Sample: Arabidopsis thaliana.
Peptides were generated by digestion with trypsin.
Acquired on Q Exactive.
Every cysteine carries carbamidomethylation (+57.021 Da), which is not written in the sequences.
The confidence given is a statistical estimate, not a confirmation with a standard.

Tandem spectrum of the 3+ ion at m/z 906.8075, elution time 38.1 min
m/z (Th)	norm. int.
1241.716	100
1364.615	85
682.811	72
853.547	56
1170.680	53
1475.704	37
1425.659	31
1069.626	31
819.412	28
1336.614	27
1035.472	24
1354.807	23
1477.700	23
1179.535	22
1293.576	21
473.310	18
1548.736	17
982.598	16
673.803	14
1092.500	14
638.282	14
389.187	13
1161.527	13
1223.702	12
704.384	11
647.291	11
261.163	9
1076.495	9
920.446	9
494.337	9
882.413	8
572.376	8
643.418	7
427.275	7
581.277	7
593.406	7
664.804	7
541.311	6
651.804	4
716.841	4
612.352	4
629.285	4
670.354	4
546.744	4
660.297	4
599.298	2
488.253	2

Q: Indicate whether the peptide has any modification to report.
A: No.

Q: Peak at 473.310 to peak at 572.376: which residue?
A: Subtraction gives 99.066, which matches the residue mass of valine (V) (99.068).

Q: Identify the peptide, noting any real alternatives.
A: GVRDIYDTDGSNAIATSEPLAVLVNK [very high, 99%]

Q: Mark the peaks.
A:
- 1241.716: y12
- 1364.615: b13
- 682.811: b13++
- 853.547: y8
- 1170.680: y11
- 1069.626: y10
- 819.412: b7
- 1336.614: a13
- 1035.472: b9
- 1354.807: y13
- 1477.700: b14
- 1179.535: b11
- 1293.576: b12
- 473.310: y4
- 1548.736: b15
- 982.598: y9
- 673.803: b13-H2O++
- 1092.500: b10
- 638.282: b12-H2O++
- 1161.527: b11-H2O
- 1223.702: y12-H2O
- 704.384: b6
- 647.291: b12++
- 920.446: b8
- 494.337: int PLAVL
- 572.376: y5
- 643.418: y6
- 427.275: y8++
- 593.406: int PLAVLV
- 541.311: b5
- 612.352: y12-H2O++